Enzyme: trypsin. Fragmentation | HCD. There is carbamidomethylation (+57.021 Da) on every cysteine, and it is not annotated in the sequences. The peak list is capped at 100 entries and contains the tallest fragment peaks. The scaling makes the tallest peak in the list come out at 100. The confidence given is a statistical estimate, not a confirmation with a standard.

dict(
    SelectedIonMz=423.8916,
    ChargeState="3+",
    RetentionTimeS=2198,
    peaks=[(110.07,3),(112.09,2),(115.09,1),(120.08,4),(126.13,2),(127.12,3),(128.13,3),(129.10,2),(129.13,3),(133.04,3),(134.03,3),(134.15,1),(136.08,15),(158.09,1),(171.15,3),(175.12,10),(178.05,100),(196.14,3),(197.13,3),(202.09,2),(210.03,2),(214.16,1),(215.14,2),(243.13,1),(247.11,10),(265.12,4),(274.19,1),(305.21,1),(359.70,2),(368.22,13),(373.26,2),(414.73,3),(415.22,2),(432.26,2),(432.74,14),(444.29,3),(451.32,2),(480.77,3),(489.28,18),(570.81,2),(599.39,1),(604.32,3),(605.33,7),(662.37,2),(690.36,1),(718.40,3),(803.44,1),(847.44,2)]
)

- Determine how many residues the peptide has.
  Number of residues: 9.

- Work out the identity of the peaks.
  175.12 -> y1, 432.26 -> y3, 368.22 -> y5++, 432.74 -> y6++, 489.28 -> y7++, 570.81 -> y8++, 158.09 -> y1-NH3, 718.40 -> y5-NH3, 359.70 -> y5-NH3++, 847.44 -> y6-NH3, 480.77 -> y7-NH3++, 265.12 -> a2, 112.09 -> immonium R-NH3, 120.08 -> immonium F, 136.08 -> immonium Y

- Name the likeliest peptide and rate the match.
  EYLEFRKER, 99%

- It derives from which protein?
  Protein NipSnap homolog 1 (Nipsnap1, O55125, Mus musculus), residues 147 to 155.